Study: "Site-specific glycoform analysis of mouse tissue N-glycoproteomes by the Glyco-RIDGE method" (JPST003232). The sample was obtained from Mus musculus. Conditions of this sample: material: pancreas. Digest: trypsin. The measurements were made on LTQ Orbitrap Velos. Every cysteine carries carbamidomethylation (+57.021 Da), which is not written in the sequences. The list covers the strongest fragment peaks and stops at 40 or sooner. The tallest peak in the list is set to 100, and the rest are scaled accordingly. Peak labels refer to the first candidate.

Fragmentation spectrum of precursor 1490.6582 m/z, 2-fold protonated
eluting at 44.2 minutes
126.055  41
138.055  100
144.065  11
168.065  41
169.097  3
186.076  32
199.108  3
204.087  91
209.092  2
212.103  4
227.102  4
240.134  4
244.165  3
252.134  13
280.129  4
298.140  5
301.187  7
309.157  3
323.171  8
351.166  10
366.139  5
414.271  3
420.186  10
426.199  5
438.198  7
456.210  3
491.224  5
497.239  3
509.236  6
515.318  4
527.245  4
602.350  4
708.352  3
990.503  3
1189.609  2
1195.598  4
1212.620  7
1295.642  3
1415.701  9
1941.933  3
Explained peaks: none
Peptide: not identified
Observed mass: 2979.302 Da